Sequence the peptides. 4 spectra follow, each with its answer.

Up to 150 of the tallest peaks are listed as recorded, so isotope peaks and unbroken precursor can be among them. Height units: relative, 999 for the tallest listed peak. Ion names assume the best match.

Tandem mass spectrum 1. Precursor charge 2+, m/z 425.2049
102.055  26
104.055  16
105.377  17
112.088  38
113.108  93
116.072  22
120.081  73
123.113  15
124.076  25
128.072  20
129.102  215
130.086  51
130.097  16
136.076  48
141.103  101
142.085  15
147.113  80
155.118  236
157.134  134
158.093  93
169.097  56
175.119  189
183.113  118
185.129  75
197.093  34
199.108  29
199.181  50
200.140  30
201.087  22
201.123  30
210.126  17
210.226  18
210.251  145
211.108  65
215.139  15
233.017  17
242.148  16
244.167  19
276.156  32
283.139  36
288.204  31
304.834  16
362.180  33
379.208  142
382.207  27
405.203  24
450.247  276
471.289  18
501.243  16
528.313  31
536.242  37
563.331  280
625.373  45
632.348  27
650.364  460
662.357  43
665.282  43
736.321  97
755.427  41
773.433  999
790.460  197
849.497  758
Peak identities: y1+ 147.113, y2+ 276.156, y3+ 405.203, y4+ 536.242, y5+ 665.282, y6+ 736.321, b2+ 185.129, y1-H2O+ 129.102, y1-NH3+ 130.086, a2+ 157.134, imm. E 102.055, imm. M 104.055
Ranked matches:
#1 LAEMEEK - 90%
Precursor error: +0.3 ppm; Observed mass: 848.395 Da; Residues whose order the peaks leave open: none

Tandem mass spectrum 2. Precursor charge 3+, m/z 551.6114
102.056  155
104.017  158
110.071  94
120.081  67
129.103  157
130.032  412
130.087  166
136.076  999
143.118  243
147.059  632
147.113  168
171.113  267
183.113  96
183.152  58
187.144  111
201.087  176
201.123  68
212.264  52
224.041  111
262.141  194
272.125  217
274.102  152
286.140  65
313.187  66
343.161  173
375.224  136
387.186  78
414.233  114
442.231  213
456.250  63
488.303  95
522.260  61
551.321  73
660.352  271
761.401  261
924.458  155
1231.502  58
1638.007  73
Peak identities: y1+ 147.113, y2+ 262.141, y3+ 375.224, y4+ 488.303, y6+ 660.352, y7+ 761.401, y8+ 924.458, b2+ 171.113, b5+ 442.231, y1-H2O+ 129.103, y1-NH3+ 130.087, a2+ 143.118, a5+ 414.233, internal-AE 201.087, internal-AEA 272.125, internal-TGD 274.102, internal-GDI 286.140, internal-AEAA 343.161, internal-TGDI 387.186, imm. E 102.056, imm. Y 136.076
Ranked matches:
#1 VAEAAIC[+71.0371]YTGDILDK - 90%
Observed mass: 1651.812 Da

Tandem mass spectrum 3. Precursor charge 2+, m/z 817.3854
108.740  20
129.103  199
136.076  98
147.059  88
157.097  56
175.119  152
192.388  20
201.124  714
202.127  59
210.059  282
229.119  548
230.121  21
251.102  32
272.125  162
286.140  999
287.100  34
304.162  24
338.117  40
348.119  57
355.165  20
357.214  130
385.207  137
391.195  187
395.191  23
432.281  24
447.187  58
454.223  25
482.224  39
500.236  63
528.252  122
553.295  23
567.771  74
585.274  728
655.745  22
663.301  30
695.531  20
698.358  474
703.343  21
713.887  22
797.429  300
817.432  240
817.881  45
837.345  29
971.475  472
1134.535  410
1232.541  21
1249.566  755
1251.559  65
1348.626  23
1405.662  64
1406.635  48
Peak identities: y1+ 175.119, y2+ 304.162, y3+ 391.195, y4+ 528.252, y5+ 585.274, y6+ 698.358, y7+ 797.429, y8+ 971.475, y9+ 1134.535, y9++ 567.771, y10+ 1249.566, y11+ 1348.626, y12+ 1405.662, b2+ 229.119, b3+ 286.140, b4+ 385.207, b5+ 500.236, b6+ 663.301, b7+ 837.345, y10-NH3+ 1232.541, b5-H2O+ 482.224, a2+ 201.124, a4+ 357.214, internal-GV-CO 129.103, internal-GV 157.097, internal-GVD 272.125, internal-YC[+71.0371] 338.117, imm. Y 136.076, a2+ 13C 202.127, b2+ 13C 230.121
Ranked matches:
#1 DLGVDYC[+71.0371]VIGHSER - 90%
Observed mass: 1632.756 Da

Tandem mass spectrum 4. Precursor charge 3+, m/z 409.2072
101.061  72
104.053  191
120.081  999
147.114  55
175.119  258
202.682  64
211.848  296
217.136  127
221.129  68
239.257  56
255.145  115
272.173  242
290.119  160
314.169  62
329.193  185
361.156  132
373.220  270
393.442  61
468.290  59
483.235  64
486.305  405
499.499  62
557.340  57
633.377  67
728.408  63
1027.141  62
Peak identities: y1+ 175.119, y2+ 272.173, y3+ 373.220, y4+ 486.305, y5+ 633.377, b3+ 290.119, b4+ 361.156, y2-NH3+ 255.145, y4-H2O+ 468.290, imm. M 104.053, imm. F 120.081
Ranked matches:
#1 TGMAMTFITPR - 99%
Precursor error: +0.2 ppm; Observed mass: 1224.600 Da; Residues whose order the peaks leave open: T1-M3, M5-T6

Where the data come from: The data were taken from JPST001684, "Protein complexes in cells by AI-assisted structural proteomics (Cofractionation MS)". Source species: Bacillus subtilis subsp. subtilis str. 168. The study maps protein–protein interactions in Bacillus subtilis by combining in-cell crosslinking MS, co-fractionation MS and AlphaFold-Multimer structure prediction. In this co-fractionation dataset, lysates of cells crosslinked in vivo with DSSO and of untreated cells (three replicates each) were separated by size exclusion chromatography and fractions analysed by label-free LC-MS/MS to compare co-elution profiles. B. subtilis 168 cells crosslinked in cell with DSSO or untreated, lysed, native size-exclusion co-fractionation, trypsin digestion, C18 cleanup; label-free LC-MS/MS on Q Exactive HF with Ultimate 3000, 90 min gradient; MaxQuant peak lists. Proteins were digested with trypsin.